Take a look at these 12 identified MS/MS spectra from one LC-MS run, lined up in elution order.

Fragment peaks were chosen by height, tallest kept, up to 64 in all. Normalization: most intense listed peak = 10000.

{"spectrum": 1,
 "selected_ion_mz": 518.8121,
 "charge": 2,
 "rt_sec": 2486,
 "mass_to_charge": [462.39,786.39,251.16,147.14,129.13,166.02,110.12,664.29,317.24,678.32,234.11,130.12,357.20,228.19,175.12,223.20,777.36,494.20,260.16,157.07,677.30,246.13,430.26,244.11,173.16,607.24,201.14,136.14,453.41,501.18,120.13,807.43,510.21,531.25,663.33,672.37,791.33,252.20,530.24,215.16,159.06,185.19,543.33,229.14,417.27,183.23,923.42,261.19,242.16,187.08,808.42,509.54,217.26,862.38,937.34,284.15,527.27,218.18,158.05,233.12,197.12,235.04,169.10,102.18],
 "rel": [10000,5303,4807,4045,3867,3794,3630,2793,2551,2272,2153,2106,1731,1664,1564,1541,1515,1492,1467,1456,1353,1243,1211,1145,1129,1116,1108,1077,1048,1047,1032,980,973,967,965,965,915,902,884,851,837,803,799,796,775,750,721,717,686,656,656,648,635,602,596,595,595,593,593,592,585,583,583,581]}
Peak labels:
110.12	H immonium
129.13	y1-18
147.14	y1
223.20	a2
233.12	b2-18
242.16	y2-18
251.16	b2
260.16	y2
317.24	y3
430.26	y4
462.39	y8(2+)
494.20	b4
543.33	y5
607.24	b5
672.37	y6
777.36	b7
786.39	y7
923.42	y8
Assignment: IHNELIGLK, probability 0.99
Share of listed intensity explained: 48%
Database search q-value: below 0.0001
Measured neutral mass: 1035.610 Da

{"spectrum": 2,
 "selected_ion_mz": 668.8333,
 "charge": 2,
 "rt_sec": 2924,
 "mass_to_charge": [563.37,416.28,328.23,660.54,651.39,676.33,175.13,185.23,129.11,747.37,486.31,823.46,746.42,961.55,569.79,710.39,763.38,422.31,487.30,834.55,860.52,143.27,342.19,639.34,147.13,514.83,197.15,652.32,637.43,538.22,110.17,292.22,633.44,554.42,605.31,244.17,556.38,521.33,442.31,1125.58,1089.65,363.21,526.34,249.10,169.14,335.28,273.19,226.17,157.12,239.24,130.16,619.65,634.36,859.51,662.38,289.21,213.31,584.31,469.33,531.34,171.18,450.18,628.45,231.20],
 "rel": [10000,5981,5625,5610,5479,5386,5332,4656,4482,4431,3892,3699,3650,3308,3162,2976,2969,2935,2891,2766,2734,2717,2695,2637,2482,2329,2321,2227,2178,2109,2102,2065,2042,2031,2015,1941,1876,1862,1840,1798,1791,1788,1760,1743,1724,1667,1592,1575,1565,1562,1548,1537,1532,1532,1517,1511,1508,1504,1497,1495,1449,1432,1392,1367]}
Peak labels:
157.12	y1-18
175.13	y1
231.20	b2-18
249.10	b2
289.21	y2
450.18	a4
531.34	y4
746.42	y6
859.51	y7
Assignment: M[Oxidation]TQTLSQLENR, probability 0.90
Share of listed intensity explained: 11%
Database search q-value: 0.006
Measured neutral mass: 1335.652 Da

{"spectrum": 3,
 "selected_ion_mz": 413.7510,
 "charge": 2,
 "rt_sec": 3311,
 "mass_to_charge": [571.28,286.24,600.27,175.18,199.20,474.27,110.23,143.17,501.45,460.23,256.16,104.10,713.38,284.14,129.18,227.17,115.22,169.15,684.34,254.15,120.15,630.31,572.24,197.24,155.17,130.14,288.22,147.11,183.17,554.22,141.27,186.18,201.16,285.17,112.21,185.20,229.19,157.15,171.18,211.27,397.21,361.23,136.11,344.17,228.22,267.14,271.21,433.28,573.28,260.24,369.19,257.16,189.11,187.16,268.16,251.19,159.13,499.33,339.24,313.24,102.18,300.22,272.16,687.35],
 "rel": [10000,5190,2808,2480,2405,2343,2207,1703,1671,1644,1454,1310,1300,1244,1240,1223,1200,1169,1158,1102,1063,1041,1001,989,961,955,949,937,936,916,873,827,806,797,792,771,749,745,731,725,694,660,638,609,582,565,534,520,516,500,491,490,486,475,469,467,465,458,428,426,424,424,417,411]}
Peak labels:
115.22	a2
143.17	b2
157.15	y1-18
159.13	W immonium
175.18	y1
256.16	b3
271.21	y2-17
286.24	y4(2+)
288.22	y2
474.27	y3
571.28	y4
572.24	y4 iso1
684.34	y5
Assignment: AALPWLR, probability 0.99
Share of listed intensity explained: 39%
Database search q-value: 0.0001
Measured neutral mass: 825.487 Da

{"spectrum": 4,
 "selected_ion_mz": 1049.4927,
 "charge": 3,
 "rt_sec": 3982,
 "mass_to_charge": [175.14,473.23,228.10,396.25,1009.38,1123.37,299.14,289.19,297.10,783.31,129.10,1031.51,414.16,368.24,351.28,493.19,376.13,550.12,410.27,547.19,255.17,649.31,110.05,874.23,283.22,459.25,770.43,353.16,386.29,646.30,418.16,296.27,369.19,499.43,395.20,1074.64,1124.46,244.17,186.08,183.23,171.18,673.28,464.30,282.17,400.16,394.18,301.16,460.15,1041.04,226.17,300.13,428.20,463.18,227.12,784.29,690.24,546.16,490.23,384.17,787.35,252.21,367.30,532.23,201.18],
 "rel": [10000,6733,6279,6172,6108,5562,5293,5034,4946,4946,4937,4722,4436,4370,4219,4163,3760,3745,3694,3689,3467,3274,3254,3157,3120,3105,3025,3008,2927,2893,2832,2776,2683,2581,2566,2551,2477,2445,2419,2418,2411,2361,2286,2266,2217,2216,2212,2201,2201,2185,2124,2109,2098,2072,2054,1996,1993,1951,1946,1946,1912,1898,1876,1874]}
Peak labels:
110.05	H immonium
171.18	b2
175.14	y1
228.10	b3
289.19	y2
400.16	y3-18
414.16	b5
418.16	y3
547.19	y4
646.30	y5
783.31	y6
784.29	y6 iso1
874.23	y23(3+)
1009.38	y8
1074.64	y19(2+)
1123.37	y9
1124.46	y9 iso1
Assignment: IGGVSLPPYDSLNLGAHC[Carbamidomethyl]GDNPEHVEENR, probability 0.90
Share of listed intensity explained: 33%
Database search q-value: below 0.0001
Measured neutral mass: 3145.456 Da

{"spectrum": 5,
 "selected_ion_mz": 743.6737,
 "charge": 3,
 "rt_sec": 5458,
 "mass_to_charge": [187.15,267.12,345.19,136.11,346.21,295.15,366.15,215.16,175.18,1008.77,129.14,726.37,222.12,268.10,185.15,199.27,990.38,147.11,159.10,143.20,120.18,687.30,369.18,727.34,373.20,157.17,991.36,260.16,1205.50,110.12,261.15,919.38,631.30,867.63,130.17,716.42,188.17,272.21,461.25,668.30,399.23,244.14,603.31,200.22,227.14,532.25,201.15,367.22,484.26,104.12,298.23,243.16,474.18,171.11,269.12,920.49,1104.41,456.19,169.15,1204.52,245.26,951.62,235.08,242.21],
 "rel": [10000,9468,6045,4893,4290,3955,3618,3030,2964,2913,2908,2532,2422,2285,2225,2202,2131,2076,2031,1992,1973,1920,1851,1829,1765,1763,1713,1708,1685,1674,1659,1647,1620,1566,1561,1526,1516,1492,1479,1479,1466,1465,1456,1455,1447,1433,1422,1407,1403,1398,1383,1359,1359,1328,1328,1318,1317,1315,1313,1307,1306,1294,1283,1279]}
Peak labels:
104.12	M immonium
110.12	H immonium
120.18	F immonium
136.11	Y immonium
157.17	y1-18
159.10	W immonium
175.18	y1
267.12	a2
295.15	b2
366.15	b3
668.30	y5
919.38	y7
990.38	y8
991.36	y8 iso1
1204.52	y10
Assignment: MYAMGVDAWTLANHFSQMR, probability 0.90
Share of listed intensity explained: 30%
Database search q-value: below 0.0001
Measured neutral mass: 2227.999 Da

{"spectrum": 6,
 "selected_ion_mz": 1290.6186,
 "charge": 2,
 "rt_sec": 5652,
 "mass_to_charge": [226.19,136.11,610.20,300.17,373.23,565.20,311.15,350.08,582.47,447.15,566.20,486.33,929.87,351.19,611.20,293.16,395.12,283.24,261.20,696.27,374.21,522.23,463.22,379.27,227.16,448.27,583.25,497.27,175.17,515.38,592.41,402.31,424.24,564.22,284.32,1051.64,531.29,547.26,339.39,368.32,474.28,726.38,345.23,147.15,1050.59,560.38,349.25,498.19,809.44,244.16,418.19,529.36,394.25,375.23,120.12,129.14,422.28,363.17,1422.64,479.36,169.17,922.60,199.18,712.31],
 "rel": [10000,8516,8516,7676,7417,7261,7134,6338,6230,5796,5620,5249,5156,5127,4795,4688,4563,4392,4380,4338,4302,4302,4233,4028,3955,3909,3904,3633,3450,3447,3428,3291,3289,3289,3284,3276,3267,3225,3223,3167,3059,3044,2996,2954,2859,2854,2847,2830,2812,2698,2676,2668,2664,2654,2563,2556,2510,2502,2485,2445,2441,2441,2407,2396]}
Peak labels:
120.12	F immonium
129.14	y1-18
136.11	Y immonium
147.15	y1
300.17	b3
463.22	b4
522.23	y4
610.20	b5
1050.59	y18-18(2+)
Assignment: LGEYFLPQFPTGDM[Oxidation]TTEDYLVK, probability 0.90
Share of listed intensity explained: 17%
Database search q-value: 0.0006
Measured neutral mass: 2579.223 Da

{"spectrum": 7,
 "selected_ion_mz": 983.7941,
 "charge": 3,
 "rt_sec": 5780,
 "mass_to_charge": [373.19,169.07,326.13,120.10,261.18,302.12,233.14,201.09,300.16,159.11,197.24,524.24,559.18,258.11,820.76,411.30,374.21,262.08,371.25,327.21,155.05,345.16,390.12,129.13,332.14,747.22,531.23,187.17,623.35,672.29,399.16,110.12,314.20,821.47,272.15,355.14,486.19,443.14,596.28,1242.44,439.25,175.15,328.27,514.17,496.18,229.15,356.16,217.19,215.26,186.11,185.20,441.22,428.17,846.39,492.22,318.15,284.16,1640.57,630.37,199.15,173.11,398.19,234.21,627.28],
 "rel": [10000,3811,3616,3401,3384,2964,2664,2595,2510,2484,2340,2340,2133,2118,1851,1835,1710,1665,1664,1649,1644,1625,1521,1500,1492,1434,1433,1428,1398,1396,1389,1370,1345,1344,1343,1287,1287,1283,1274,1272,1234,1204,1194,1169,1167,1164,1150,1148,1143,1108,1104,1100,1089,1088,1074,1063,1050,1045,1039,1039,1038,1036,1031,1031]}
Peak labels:
110.12	H immonium
120.10	F immonium
155.05	b2-18
159.11	W immonium
173.11	b2
175.15	y1
187.17	y3(2+) or b4(2+)
258.11	y2-18
284.16	b3-18
302.12	b3
345.16	a4
355.14	b4-18 or y3-18
373.19	y3 or b4
492.22	y8(2+)
531.23	a5 or b10(2+)
559.18	b5
630.37	y17(3+) or y5-18
672.29	b6
747.22	y6
820.76	y15(2+)
846.39	y7
1242.44	y11
Assignment: DGEAWLFGANFTPMAVASTHVVC[Carbamidomethyl]DPTR, probability 0.90
Share of listed intensity explained: 40%
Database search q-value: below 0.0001
Measured neutral mass: 2948.360 Da

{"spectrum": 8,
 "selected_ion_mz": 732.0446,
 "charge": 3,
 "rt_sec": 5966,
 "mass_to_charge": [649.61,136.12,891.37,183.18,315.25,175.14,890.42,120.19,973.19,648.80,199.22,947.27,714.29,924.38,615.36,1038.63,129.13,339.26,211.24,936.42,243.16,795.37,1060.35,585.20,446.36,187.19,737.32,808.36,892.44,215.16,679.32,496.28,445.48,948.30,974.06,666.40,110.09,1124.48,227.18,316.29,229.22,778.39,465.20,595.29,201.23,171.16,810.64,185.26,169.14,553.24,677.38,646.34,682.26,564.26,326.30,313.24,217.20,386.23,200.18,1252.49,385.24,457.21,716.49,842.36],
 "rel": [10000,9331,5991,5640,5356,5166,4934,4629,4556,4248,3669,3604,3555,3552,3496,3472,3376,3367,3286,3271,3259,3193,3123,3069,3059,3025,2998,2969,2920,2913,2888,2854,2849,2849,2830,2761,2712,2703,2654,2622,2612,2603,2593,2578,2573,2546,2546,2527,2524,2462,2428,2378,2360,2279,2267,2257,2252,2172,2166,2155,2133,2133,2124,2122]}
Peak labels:
136.12	Y immonium
169.14	b2-18
175.14	y1
187.19	b2
229.22	y2-17
445.48	b8(2+)
465.20	b4
496.28	y4
553.24	y12(2+)
564.26	b5
595.29	y5
649.61	b14-18(2+)
666.40	y6
677.38	b6
737.32	y7
808.36	y8
936.42	y10
Assignment: DAYDVLIVGSGPAGAAAAVYSAR, probability 0.99
Share of listed intensity explained: 30%
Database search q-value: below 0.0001
Measured neutral mass: 2193.112 Da

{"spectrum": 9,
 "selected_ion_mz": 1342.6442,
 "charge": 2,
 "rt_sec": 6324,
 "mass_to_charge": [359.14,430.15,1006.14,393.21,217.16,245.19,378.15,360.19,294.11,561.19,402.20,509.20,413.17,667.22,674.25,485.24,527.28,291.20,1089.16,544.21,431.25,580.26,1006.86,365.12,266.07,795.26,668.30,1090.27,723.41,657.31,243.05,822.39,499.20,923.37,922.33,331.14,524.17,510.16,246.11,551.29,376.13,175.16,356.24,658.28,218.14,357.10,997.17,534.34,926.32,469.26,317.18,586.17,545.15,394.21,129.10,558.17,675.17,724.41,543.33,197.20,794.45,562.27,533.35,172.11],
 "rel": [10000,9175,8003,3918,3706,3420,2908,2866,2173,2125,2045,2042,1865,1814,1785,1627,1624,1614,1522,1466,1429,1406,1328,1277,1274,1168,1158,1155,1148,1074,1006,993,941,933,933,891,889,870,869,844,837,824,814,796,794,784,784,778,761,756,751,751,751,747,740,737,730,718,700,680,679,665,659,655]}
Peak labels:
129.10	y1-18
217.16	a2
245.19	b2
291.20	y3
378.15	y4
509.20	y5
510.16	y5 iso1
580.26	y6
586.17	b5-17
657.31	b6-17
667.22	y7
674.25	b6
675.17	b6 iso1
795.26	y8
926.32	y9
1006.14	y19(2+)
Assignment: MIPFNAPPVVGTELEYMQSAMSSGK, probability 0.90
Share of listed intensity explained: 31%
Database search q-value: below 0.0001
Measured neutral mass: 2683.274 Da

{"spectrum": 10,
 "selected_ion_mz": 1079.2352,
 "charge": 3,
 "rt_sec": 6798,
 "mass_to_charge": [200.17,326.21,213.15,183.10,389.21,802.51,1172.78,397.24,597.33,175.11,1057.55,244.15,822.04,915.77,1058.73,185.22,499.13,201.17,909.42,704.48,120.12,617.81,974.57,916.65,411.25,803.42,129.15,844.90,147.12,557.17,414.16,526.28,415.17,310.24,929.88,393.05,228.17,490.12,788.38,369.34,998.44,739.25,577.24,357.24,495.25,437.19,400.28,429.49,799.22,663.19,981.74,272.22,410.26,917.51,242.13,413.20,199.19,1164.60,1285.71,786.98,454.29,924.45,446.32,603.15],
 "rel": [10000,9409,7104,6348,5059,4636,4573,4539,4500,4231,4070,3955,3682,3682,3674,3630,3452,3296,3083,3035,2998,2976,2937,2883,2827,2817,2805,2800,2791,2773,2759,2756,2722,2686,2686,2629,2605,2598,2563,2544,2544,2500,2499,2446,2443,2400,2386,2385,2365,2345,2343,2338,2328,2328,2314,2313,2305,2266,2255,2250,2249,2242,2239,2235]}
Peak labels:
175.11	y1
183.10	b2-17
200.17	b2
389.21	y3
802.51	y7
803.42	y7 iso1
915.77	y8
998.44	y18(2+)
1057.55	y10
1172.78	y11
1285.71	y12
Assignment: AQPDLAEAAATTTENPLQKIDAALAQVDTLR, probability 0.90
Share of listed intensity explained: 24%
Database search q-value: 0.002
Measured neutral mass: 3234.684 Da

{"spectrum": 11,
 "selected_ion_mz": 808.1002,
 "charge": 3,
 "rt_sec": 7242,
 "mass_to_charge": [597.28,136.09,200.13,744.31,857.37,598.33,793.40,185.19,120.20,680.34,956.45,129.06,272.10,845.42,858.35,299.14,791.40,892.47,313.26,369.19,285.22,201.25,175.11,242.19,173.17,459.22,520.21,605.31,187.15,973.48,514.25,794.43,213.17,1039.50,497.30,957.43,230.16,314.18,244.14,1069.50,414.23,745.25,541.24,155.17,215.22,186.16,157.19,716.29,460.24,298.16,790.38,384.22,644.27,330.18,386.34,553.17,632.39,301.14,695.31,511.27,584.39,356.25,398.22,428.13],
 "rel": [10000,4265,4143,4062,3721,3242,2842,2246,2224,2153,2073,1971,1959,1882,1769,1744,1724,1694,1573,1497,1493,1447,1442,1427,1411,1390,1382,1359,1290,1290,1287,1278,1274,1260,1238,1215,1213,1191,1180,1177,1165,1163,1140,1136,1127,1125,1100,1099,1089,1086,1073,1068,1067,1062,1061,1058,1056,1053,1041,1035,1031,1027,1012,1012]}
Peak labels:
120.20	F immonium
129.06	b2
136.09	Y immonium
175.11	y1
200.13	b3
272.10	y2
299.14	y5(2+)
313.26	b4
369.19	y3-17
414.23	b5
597.28	y5
598.33	y5 iso1
644.27	b7-18
744.31	y6
745.25	y6 iso1
857.37	y7
858.35	y7 iso1
956.45	y8
957.43	y8 iso1
1069.50	y9
Assignment: GAALTTFISLAGSYLVLM[Oxidation]PNNPR, probability 0.99
Share of listed intensity explained: 47%
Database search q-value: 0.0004
Measured neutral mass: 2421.279 Da

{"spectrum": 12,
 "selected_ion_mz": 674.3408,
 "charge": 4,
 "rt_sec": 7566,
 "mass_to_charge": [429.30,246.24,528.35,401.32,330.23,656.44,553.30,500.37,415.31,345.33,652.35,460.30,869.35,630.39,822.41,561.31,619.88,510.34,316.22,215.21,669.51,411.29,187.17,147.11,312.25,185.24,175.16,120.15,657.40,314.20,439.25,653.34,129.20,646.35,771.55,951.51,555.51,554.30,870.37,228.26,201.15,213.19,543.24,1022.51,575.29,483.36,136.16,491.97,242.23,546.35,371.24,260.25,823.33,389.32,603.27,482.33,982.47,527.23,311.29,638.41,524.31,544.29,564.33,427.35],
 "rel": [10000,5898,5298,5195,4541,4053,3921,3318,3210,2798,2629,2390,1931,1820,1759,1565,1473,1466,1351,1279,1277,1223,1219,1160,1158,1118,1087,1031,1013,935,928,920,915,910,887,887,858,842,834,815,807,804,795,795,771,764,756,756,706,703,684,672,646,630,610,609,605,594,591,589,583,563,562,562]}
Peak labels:
120.15	F immonium
136.16	Y immonium
175.16	y1
411.29	b4
439.25	y3
524.31	b5
553.30	y4
554.30	y4 iso1
652.35	y5
653.34	y5 iso1
669.51	b12(2+)
771.55	b14(2+)
822.41	y7
823.33	y7 iso1
869.35	b8
870.37	b8 iso1
951.51	y8
982.47	b9
1022.51	y9
Assignment: IPAEIGC[Carbamidomethyl]QLQQVFGMAEGLVNYTR, probability 0.90
Share of listed intensity explained: 23%
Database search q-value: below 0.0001
Measured neutral mass: 2693.334 Da

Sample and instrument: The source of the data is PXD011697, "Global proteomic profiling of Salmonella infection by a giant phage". Sampled organism(s): Salmonella phage SPN3US. Experimental condition: material: cells; medium: M9CA medium with glucose. The digest was prepared with trypsin. What were the spectra measured on? Orbitrap Fusion Lumos. Fragment tolerance: 0.5 m/z.